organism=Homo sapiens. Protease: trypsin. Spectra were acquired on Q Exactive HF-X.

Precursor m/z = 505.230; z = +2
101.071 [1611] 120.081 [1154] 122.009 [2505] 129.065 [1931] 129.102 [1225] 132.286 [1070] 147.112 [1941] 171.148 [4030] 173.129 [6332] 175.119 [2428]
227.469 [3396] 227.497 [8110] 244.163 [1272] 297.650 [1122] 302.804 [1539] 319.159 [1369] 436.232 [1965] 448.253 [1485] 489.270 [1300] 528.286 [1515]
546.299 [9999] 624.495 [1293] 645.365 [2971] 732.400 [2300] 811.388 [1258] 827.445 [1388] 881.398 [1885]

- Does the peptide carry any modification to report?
  Yes. Modification entry: methylthio (MMTS) blocking on C3.

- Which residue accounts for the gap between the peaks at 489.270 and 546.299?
  Taking the difference yields 57.029, in agreement with glycine (G), residue mass 57.021.

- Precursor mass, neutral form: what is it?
  (m/z − 1.00728) × 2 = 1008.445 Da.

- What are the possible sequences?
  GAC(mmts)SVGTNVR
Chance of being right: 99%

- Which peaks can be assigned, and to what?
  546.299: y5, 645.365: y6, 175.119: y1, 732.400: y7, 129.065: b2, 881.398: y8, 101.071: a2, 528.286: y5-18, 489.270: y4

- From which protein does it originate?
  Tubulin-specific chaperone D (TBCD, Q9BTW9), residues 455 to 464.